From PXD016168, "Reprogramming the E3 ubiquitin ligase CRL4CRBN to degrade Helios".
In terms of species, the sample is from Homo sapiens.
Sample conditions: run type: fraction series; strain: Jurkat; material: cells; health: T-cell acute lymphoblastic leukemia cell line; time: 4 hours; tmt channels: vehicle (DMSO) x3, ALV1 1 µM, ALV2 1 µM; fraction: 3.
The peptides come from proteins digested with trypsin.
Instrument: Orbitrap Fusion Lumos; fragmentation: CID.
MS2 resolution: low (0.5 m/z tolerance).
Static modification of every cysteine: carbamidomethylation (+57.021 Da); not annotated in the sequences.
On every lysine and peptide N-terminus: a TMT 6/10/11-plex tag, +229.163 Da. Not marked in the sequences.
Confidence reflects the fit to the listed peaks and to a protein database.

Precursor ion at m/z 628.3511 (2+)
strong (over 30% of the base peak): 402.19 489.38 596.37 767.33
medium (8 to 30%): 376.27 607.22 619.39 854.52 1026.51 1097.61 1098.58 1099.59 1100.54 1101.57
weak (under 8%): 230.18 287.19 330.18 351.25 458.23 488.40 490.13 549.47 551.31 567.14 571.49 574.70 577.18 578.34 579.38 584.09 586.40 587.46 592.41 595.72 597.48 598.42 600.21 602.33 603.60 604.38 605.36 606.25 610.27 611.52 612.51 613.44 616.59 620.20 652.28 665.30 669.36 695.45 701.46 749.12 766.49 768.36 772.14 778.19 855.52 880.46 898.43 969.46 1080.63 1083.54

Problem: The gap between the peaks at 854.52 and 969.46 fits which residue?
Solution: Peak-to-peak difference 114.94; matches aspartate (D), residue mass 115.03.

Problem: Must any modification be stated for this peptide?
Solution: No.

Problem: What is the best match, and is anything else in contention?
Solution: GDSYDLK, very strong

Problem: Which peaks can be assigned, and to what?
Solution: 376.27 y1 +K; 489.38 y2 +L; 604.38 y3 +D; 854.52 y5 +SY; 969.46 y6 +D; 287.19 b1 +G; 402.19 b2 +D; 652.28 b4 +SY; 880.46 b6 +DL; 767.33 b5 or y4; 619.39 precursor-H2O²⁺; 605.36 y3+i; 855.52 y5+i

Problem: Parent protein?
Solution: Proto-oncogene vav (VAV1, P15498), residues 438 to 444.